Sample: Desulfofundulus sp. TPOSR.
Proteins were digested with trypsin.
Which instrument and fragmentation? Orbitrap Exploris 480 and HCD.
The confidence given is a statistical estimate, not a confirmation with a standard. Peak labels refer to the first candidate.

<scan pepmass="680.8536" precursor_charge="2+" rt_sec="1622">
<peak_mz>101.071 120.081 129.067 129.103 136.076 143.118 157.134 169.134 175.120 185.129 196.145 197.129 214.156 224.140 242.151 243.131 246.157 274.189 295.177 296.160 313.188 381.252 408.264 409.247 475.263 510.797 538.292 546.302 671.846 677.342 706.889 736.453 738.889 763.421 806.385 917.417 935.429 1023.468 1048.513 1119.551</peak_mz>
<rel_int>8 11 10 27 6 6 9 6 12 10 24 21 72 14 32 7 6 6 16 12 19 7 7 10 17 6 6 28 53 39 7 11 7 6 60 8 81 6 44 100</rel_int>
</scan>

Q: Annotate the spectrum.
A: 175.120: y1 +R, 246.157: y2 +A, 475.263: y4 +TQ, 546.302: y5 +A, 677.342: y6 +M, 806.385: y7 +E, 935.429: y8 +E, 1048.513: y9 +L, 1119.551: y10 +A, 242.151: b2 +QI, 313.188: b3 +A, 917.417: y8-H2O, 224.140: b2-H2O, 295.177: b3-H2O, 296.160: b3-NH3, 408.264: b4-H2O, 409.247: b4-NH3, 538.292: b5-NH3, 101.071: a1, 214.156: a2, 671.846: precursor-H2O^2+, 157.134: internal-IA-CO, 185.129: internal-IA

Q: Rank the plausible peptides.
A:
  QIALEEMATQAR [90%]
  QIALEEMTAQAR [10%]

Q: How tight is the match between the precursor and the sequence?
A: Error in ppm: +8.1 (calculated m/z 680.8481).

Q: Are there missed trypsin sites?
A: Count: 0.

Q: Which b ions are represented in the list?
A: b2 and b3.

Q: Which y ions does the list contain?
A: y1, y2, y4, y5, y6, y7, y8, y9 and y10.